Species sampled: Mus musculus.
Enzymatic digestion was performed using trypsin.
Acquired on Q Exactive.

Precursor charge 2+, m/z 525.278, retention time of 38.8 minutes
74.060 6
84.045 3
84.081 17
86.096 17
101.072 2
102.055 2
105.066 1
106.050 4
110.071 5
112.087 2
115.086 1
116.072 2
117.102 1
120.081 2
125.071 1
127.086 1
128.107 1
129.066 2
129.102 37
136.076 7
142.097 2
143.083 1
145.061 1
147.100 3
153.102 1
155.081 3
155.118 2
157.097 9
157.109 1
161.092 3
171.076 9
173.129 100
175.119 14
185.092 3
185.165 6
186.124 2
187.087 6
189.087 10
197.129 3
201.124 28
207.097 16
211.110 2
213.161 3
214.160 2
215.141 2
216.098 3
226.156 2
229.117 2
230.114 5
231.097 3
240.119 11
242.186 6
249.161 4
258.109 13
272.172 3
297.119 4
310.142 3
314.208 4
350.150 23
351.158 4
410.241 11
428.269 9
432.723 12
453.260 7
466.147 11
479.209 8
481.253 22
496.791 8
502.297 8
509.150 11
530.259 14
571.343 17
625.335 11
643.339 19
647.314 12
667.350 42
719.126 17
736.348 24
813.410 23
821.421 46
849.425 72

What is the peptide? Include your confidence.
SILKEQGSTS, 0.95

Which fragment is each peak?
imm(T): 74.060
imm(E-H2O): 84.045
imm(K-NH3): 84.081
imm(L/I): 86.096
imm(Q): 101.072
imm(E): 102.055
y1: 106.050
a2: 173.129
y2-H2O: 189.087
b2: 201.124
y2: 207.097
b3: 314.208
y5: 479.209
b5: 571.343
y7: 736.348
y8: 849.425

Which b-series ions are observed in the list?
b2, b3 and b5.